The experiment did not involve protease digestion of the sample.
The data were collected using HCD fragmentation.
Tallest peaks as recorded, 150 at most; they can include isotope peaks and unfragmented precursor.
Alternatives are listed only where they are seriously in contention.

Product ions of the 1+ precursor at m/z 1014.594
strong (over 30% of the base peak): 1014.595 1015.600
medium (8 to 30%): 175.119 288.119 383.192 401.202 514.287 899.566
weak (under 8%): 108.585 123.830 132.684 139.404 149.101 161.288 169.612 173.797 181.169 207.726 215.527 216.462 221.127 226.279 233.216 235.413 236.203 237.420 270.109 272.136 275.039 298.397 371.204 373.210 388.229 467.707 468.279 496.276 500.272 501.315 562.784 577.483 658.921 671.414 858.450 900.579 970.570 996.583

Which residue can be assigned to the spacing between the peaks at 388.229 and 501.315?
Observed difference: 113.086. Matching residue: leucine or isoleucine (L/I). Residue mass: 113.084.

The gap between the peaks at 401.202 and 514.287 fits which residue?
With a residue mass of 113.084, leucine or isoleucine (L/I) matches the gap of 113.085.

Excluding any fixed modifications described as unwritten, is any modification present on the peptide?
Nope.

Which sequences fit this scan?
DATLLIVNR - firm, 99%

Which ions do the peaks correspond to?
prec+ 1014.60, prec+ M+1 1015.60, b3+ 288.12, b4+ 401.20, b5+ 514.29, b4-H2O+ 383.19, y1+ 175.12, y8+ 899.57, prec-H2O+ 996.58, b5-H2O+ 496.28, y3+ 388.23, a4+ 373.21, y4+ 501.32

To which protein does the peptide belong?
E3 ubiquitin-protein ligase BRE1B (RNF40, O75150), residues 88 to 96.

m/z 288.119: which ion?
That peak, m/z 288.119, is b3+: the first 3 residues (DAT), charge 1+.